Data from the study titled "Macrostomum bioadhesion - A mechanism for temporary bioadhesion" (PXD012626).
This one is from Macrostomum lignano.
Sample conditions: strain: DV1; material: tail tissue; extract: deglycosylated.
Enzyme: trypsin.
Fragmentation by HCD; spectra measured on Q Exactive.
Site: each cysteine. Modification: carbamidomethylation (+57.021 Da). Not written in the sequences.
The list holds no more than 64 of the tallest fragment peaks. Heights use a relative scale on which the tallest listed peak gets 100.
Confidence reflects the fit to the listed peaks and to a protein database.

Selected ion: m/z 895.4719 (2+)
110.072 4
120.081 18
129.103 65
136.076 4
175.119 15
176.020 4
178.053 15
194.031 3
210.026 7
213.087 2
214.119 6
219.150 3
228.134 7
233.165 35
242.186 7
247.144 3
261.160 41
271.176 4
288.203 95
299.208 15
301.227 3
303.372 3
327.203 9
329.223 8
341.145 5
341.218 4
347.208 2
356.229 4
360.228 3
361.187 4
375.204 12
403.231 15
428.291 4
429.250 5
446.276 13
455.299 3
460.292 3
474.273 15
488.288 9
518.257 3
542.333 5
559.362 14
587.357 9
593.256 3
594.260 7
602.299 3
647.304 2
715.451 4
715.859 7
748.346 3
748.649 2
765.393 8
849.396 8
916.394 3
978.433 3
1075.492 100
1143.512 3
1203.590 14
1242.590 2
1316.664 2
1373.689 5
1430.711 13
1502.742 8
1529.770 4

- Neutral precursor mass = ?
  The neutral mass is 1788.929 Da, from (m/z − 1.00728) × 2.

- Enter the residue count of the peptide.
  16 residues.

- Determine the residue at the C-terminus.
  R, arginine.

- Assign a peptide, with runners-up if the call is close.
  - LFVGGLKPETTEDDLR (0.99)

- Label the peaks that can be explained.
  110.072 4 ?
120.081 18 Imm-F
129.103 65 ?
136.076 4 ?
175.119 15 y1
176.020 4 ?
178.053 15 ?
194.031 3 ?
210.026 7 ?
213.087 2 ?
214.119 6 VGG internal
219.150 3 FV-CO internal
228.134 7 GGL internal
233.165 35 a2
242.186 7 LK internal
247.144 3 FV internal
261.160 41 b2
271.176 4 y2-NH3
288.203 95 y2
299.208 15 GLK internal
301.227 3 ?
303.372 3 ?
327.203 9 VGGL internal
329.223 8 ?
341.145 5 ?
341.218 4 ?
347.208 2 ?
356.229 4 GGLK internal
360.228 3 b3
361.187 4 FVGG internal
375.204 12 ?
403.231 15 y3
428.291 4 ?
429.250 5 ?
446.276 13 a5
455.299 3 ?
460.292 3 ?
474.273 15 b5
488.288 9 ?
518.257 3 y4
542.333 5 ?
559.362 14 a6
587.357 9 b6
593.256 3 ?
594.260 7 ?
602.299 3 y10^2
647.304 2 y5
715.451 4 b7
715.859 7 y13^2
748.346 3 y6
748.649 2 ?
765.393 8 y14^2
849.396 8 y7
916.394 3 ?
978.433 3 y8
1075.492 100 y9
1143.512 3 ?
1203.590 14 y10
1242.590 2 ?
1316.664 2 y11
1373.689 5 y12
1430.711 13 y13
1502.742 8 b14
1529.770 4 y14

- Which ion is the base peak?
  It is y9 at m/z 1075.492: the last 9 residues (PETTEDDLR), charge 1+.

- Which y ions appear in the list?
  y1, y2, y3, y4, y5, y6, y7, y8, y9, y10, y11, y12, y13 and y14.

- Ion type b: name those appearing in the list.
  b2, b3, b5, b6, b7 and b14.